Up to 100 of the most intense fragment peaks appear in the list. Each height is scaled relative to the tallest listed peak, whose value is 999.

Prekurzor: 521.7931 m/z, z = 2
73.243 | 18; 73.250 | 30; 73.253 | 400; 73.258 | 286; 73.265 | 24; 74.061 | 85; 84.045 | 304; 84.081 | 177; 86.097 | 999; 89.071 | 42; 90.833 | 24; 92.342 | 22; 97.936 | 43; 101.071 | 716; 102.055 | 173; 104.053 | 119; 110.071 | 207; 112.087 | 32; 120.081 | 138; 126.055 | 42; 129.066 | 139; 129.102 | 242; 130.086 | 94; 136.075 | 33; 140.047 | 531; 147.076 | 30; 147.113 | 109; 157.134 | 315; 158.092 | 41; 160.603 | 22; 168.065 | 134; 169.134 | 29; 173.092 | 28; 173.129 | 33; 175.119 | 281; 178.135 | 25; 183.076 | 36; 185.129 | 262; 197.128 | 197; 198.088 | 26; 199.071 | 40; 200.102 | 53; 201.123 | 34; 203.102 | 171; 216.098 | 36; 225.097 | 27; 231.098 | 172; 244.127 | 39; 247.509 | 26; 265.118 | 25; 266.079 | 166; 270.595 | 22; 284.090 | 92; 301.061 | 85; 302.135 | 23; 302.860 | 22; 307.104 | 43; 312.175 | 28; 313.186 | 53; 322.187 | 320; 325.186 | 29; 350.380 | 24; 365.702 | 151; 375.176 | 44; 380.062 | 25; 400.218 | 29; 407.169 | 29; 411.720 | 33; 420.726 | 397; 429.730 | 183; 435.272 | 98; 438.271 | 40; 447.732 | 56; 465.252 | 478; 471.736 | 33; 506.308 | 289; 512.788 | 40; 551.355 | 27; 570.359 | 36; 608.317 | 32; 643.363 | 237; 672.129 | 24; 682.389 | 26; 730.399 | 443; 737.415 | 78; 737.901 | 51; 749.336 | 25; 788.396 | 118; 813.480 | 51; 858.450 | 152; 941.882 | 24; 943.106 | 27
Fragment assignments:
imm Q-NH3	84.045
imm L/I	86.097
imm Q	101.071
imm H	110.071
imm R-NH3	112.087
imm F	120.081
a2	157.134
y1-NH3	158.092
y1	175.119
b2	185.129
internal-QS-H2O	198.088
internal-AQ	200.102
internal-QS	216.098
internal-SH	225.097
b3	313.186
y2	322.187
y6++	365.702
b4	400.218
y7-H2O++	420.726
y7++	429.730
y3	435.272
y8++	465.252
y4	506.308
precursor-H2O++	512.788
b6	608.317
y5	643.363
y6	730.399
y7	858.450
Sequences that fit:
  LAQSHAIFR | 0.99
Mods: none; Elemental formula: C47H75N15O12; Calculated monoisotopic mass: 1041.5720 Da; Precursor error: -0.3 ppm; Matched intensity: 56%; Bond coverage: 8 of 8; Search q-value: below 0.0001; Source protein: Glutathione transferase (NEMVEDRAFT_v1g192646, A7SR87)

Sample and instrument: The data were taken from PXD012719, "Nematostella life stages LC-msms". Sample organism: Nematostella vectensis. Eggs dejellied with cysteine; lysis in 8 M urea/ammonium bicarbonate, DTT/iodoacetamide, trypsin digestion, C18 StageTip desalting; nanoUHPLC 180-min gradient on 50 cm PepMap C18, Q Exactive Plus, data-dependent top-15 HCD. Peptides were produced with trypsin as the protease. Fragmented by HCD.